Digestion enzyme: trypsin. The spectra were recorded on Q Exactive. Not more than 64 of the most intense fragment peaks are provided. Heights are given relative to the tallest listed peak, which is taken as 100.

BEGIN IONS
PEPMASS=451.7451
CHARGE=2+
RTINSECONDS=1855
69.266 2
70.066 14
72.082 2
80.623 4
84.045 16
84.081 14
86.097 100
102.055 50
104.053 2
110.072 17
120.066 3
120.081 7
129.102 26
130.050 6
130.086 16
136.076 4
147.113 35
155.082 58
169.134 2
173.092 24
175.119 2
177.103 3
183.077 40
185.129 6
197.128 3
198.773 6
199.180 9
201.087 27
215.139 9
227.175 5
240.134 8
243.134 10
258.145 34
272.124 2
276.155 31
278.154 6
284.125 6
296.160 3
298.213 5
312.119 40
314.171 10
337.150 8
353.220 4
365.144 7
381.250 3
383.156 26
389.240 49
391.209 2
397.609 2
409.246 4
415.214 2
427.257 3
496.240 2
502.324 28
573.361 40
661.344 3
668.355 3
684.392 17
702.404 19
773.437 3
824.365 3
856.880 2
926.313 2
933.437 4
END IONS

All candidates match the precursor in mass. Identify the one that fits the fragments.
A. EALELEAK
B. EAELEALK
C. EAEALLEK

C, i.e. EAEALLEK. Matched b and y ions: 5 for A, 5 for B and 8 for C.

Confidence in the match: 0.99
Peak annotations: 86.097 imm. L/I, 102.055 a_1, 389.240 y_3, 183.077 b_2-H2O, 573.361 y_5, 312.119 b_3-H2O, 147.113 y_1, 258.145 y_2-H2O, 276.155 y_2, 502.324 y_4, 201.087 b_2, 383.156 b_4-H2O, 129.102 y_1-H2O, 173.092 a_2, 702.404 y_6, 684.392 y_6-H2O, 84.045 imm. E-H2O, 130.086 y_1-NH3, 84.081 imm. K-NH3, 243.134 internal LE, 314.171 internal EAL, 215.139 internal LE-CO, 199.180 internal LL-CO, 185.129 internal AL, 298.213 internal ALL, 227.175 internal LL, 296.160 internal EAL-H2O, 773.437 y_7, 427.257 internal EALL, 496.240 b_5-H2O, 272.124 internal AEA